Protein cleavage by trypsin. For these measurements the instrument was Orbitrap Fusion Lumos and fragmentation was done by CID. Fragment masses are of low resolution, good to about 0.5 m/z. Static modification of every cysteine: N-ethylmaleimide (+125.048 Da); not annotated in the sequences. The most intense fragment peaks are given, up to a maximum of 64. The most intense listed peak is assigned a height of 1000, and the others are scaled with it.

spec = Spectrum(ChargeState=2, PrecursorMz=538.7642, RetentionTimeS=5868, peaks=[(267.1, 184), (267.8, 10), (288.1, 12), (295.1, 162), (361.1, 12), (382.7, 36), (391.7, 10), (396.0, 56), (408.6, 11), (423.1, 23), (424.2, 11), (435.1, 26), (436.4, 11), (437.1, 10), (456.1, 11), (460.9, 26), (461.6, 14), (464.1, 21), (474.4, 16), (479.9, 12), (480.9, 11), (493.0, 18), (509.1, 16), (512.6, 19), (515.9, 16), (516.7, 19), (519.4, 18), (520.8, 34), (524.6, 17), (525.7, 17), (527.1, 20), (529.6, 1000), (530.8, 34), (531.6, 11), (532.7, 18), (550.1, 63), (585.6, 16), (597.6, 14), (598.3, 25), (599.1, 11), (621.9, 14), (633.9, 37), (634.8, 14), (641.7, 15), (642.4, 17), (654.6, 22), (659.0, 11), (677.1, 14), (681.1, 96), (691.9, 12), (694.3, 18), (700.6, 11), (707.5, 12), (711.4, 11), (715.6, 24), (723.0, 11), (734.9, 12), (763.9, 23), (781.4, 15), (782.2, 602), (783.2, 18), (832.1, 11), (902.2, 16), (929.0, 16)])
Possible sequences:
1) FFTMDFLR: 0.99
Elemental formula: C52H73N11O12S; Calculated monoisotopic mass: 1075.5161 Da; Precursor neutral mass: 1075.514 Da
Matched peaks: {"295.1": "b2", "382.7": "y6-18^2", "396.0": "b3", "435.1": "y3", "527.1": "b4", "529.6": "parent-18^2", "550.1": "y4", "681.1": "y5", "782.2": "y6", "783.2": "y6 isotope"}